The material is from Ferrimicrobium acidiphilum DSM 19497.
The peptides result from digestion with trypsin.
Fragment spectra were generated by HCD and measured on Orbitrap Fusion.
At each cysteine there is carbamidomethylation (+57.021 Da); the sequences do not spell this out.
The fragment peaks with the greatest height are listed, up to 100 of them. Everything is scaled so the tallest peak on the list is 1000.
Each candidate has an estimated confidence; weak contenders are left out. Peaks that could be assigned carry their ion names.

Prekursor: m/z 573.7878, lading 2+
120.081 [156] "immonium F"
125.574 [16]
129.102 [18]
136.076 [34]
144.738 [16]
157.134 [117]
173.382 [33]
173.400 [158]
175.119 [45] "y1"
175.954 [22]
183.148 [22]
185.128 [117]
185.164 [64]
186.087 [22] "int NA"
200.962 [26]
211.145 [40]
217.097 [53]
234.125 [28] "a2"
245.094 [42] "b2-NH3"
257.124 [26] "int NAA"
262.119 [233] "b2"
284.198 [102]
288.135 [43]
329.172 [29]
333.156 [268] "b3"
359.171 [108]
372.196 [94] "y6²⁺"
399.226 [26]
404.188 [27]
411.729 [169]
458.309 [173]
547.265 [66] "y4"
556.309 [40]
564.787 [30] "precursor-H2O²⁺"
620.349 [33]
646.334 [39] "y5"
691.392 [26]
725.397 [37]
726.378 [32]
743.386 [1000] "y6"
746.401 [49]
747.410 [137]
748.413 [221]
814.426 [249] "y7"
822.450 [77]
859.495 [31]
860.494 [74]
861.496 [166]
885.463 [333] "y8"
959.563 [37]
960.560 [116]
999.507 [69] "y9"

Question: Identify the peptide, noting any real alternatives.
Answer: FNAAPVGWER
Confidence: 0.99

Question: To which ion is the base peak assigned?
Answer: The ion y6 accounts for m/z 743.386: the last 6 residues (PVGWER), charge 1+.

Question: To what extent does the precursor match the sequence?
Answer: The computed m/z is 573.7882; the error is therefore -0.6 ppm.

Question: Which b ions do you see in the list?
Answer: b2 and b3.

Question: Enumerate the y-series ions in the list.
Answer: y1, y4, y5, y6, y7, y8 and y9.